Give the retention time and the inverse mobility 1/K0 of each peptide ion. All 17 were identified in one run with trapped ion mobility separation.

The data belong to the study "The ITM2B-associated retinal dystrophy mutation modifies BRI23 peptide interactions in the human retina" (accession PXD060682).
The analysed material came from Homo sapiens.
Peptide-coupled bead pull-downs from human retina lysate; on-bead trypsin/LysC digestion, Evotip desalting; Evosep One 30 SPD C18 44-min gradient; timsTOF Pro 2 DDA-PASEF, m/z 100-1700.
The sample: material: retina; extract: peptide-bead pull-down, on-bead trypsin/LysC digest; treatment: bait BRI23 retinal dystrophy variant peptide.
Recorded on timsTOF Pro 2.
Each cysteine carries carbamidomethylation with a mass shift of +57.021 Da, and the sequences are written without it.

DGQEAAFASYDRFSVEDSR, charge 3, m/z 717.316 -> 1/K0 0.902, RT 29.0 min
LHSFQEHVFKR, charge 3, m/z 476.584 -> 1/K0 0.793, RT 11.6 min
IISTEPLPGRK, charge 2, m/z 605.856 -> 1/K0 0.940, RT 13.5 min
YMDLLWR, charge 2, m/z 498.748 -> 1/K0 0.824, RT 35.5 min
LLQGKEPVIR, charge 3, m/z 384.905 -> 1/K0 0.754, RT 14.2 min
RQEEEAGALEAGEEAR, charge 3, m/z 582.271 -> 1/K0 0.897, RT 11.6 min
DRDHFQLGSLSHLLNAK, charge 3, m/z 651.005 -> 1/K0 0.921, RT 33.5 min
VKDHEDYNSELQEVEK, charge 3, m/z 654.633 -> 1/K0 0.873, RT 15.6 min
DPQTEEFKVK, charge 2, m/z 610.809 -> 1/K0 0.932, RT 12.9 min
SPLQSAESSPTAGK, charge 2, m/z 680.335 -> 1/K0 0.982, RT 10.7 min
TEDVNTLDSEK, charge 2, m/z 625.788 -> 1/K0 0.934, RT 10.6 min
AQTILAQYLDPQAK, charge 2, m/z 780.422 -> 1/K0 1.048, RT 35.2 min
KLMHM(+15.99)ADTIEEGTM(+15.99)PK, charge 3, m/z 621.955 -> 1/K0 0.873, RT 19.9 min
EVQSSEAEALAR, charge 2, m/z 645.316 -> 1/K0 0.946, RT 13.8 min
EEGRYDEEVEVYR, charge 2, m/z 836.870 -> 1/K0 1.048, RT 16.5 min
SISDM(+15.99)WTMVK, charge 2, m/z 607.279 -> 1/K0 0.915, RT 35.1 min
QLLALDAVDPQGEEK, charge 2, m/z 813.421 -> 1/K0 1.071, RT 31.7 min